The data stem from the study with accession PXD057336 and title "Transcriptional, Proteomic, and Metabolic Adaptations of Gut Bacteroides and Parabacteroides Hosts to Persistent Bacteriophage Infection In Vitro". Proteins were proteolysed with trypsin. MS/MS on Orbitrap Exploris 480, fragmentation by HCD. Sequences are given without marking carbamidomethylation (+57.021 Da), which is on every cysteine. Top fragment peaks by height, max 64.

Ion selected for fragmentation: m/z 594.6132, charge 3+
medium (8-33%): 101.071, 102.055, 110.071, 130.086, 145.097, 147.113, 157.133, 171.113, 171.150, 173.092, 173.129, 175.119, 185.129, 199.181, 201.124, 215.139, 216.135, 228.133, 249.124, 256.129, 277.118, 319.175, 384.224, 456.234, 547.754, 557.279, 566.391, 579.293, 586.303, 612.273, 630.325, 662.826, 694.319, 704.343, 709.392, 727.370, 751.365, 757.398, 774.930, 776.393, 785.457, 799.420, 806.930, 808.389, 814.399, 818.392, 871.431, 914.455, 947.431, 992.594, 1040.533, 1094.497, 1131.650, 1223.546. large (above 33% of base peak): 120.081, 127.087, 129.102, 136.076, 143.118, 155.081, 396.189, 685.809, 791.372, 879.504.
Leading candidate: GPTGVFEFENFTHGSR 99%
Formula: C80H112N22O25
Precursor mass error: +0.5 ppm
Explained intensity: 31%
Cleavages seen: 12 of 15
Precursor neutral mass: 1780.818 Da
Termini: one end was not made by the enzyme
Marked peaks: {"immonium E": 102.055, "immonium H": 110.071, "immonium F": 120.081, "a2": 127.087, "b2": 155.081, "y1": 175.119, "a3": 228.133, "b3": 256.129, "y3": 319.175, "y4": 456.234, "y9 2+": 547.754, "y5": 557.279, "y10 2+": 612.273, "y11 2+": 685.809, "y6": 704.343, "y7": 818.392, "y8": 947.431, "y9": 1094.497, "y10": 1223.546}